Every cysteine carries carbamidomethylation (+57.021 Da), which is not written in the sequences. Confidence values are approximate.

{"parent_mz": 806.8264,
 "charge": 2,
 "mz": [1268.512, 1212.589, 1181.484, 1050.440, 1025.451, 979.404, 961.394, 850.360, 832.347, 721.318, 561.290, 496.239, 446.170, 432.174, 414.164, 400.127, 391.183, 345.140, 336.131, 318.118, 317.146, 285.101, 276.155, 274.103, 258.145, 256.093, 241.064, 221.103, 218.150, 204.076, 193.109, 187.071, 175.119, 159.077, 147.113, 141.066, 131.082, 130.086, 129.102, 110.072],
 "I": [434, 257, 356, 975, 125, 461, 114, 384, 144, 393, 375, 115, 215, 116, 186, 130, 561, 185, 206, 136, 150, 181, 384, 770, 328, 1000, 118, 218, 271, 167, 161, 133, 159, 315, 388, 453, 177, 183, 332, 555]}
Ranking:
  GTDASMAEECGIDEK, 0.99
Modifications: only the fixed ones
Elemental formula: C62H101N17O29S2
Error: -0.6 ppm
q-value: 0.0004
Precursor neutral mass: 1611.638 Da
Peak identities:
147.113: y1
276.155: y2
391.183: y3
561.290: y5
721.318: y6
850.360: y7
979.404: y8
1050.440: y9
1181.484: y10
1268.512: y11
159.077: b2
274.103: b3
345.140: b4
432.174: b5
129.102: y1-18
130.086: y1-17
258.145: y2-18
832.347: y7-18
961.394: y8-18
141.066: b2-18
256.093: b3-18
414.164: b5-18
131.082: a2
317.146: a4
187.071: internal-DA
446.170: internal-CGID

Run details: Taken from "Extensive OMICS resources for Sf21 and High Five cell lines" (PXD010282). The study covers Spodoptera frugiperda and Trichoplusia ni. Experimental condition: strain: Sf21; material: cells; extract: tryptic peptides, high pH reversed-phase prefractionated; method: MaxQuant Andromeda peak list, HCD FTMS. Digested with trypsin. Charge deconvolution was applied to those fragments whose charge was readable.